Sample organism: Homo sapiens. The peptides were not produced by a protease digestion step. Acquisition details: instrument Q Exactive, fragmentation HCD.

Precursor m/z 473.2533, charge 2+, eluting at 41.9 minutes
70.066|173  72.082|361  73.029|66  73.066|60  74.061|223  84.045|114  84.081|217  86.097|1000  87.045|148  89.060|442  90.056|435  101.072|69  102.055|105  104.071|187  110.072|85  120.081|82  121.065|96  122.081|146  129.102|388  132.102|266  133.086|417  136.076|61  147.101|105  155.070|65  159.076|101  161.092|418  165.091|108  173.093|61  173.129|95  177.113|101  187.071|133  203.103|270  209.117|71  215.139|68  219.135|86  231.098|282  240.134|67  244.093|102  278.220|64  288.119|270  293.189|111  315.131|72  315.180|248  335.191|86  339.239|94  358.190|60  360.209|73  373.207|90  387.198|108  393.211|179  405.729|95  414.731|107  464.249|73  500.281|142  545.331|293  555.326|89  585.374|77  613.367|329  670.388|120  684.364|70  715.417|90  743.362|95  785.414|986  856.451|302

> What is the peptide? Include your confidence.
TERLIGDAA
Certainty: 99%

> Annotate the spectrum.
86.097 (L/I immonium); 785.414 (b7); 90.056 (y1); 161.092 (y2); 613.367 (b5); 856.451 (b8); 231.098 (b2); 203.103 (a2); 74.061 (a1); 393.211 (b7(2+)); 500.281 (b4); 187.071 (int. DA); 670.388 (b6); 84.045 (E-H2O immonium); 387.198 (b3); 102.055 (E immonium); 244.093 (int. GDA); 159.076 (int. DA-CO); 585.374 (a5); 464.249 (precursor-H2O(2+)); 315.131 (y4-H2O)

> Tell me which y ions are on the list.
y1 and y2.